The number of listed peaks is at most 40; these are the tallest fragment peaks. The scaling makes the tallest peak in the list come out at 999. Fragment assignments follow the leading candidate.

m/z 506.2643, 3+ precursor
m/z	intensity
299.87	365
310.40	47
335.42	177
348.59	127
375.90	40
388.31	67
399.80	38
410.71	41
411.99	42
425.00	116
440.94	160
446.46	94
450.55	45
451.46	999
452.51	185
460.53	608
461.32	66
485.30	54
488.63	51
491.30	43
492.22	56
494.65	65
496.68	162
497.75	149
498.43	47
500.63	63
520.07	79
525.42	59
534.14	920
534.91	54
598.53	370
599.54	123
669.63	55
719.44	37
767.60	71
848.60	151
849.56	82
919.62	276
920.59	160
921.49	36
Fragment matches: 451.46 = y1; 534.14 = b9(2+); 460.53 = b8(2+); 598.53 = y2; 299.87 = y2(2+); 919.62 = b8; 452.51 = y1 isotope; 335.42 = y3(2+); 920.59 = b8 isotope; 848.60 = b7; 599.54 = y2 isotope; 425.00 = b7(2+); 849.56 = b7 isotope; 500.63 = precursor-18(3+); 669.63 = y3; 310.40 = b3; 719.44 = b6
Proposed sequence: AHTDFFEAFK(+304.21) (near certain, 98%)
Mass error: +1.8 ppm | Explained intensity: 74% | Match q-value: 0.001 | Neutral mass: 1515.771 Da

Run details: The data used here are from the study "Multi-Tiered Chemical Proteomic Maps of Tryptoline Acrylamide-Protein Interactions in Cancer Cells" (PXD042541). The sample was prepared from Homo sapiens. The peptides result from digestion with trypsin. Fragmentation was carried out by CID. Fragment tolerance: 0.5 m/z.